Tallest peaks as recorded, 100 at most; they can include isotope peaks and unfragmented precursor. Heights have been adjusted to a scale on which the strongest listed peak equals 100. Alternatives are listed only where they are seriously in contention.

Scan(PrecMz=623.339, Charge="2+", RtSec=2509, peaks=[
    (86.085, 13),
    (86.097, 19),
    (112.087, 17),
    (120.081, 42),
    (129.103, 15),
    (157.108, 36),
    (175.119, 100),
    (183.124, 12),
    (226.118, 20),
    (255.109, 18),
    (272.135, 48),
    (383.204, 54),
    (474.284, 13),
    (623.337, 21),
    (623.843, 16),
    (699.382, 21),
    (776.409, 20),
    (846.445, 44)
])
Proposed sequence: RDVVSAAFPGAR
Confidence in the match: probable
Modified residues: none; Chemical formula: C54H88N18O16; Explained intensity: 86%; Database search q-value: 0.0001; Measured neutral mass: 1244.663 Da
Annotated peaks: 175.119 is y1; 383.204 is y4-NH3; 272.135 is b2; 846.445 is b8; 120.081 is imm(F); 157.108 is y1-H2O; 623.337 is parent^2+; 699.382 is b7; 226.118 is int(PGA); 776.409 is y8; 255.109 is b2-NH3; 112.087 is imm(R-NH3); 623.843 is parent^2+ 13C

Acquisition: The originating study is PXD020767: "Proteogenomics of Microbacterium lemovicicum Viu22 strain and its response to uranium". This one is from Microbacterium sp. LEw-1055. Sample details: strain: Viu22. The proteins underwent trypsin digestion. For these measurements the instrument was Q Exactive HF.